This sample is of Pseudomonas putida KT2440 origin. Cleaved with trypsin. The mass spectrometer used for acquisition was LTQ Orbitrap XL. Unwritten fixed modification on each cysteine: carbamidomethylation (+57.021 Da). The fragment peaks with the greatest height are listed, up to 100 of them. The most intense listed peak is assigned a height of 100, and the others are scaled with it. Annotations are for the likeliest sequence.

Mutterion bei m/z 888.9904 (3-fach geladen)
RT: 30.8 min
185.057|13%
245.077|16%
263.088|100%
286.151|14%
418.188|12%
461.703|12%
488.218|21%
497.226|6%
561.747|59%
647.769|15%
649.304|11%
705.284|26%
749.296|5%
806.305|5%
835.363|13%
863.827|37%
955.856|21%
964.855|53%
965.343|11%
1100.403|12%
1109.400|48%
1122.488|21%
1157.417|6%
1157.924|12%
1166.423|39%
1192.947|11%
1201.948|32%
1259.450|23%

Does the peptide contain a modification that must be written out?
Modified: yes (deamidation on N15).

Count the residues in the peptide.
25 residues long.

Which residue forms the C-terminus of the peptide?
Glutamate, E.

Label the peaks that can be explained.
y2 (263.088), b10++ (561.747), b18++ (964.855), b21++ (1109.400), b22++ (1166.423), b16++ (863.827), b23++ (1201.948), b13++ (705.284), b24++ (1259.450), b18-H2O++ (955.856), b9-H2O++ (488.218), b10 (1122.488), y2-H2O (245.077), b12++ (647.769), b2 (286.151), b7 (835.363), b7++ (418.188), b8++ (461.703), b22-NH3++ (1157.924), b21-H2O++ (1100.403), b23-H2O++ (1192.947), b5 (649.304), b9++ (497.226), b22-H2O++ (1157.417), b15++ (806.305)

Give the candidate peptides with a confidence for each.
{"ERPEHADSAEGDDSN(deam)DSDSSDNADE": 0.90}

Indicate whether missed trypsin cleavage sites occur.
Missed sites: 0.

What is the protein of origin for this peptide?
Small ribosomal subunit protein bS6 (rpsF, Q88DE8), residues 117 to 141.

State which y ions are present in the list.
y2.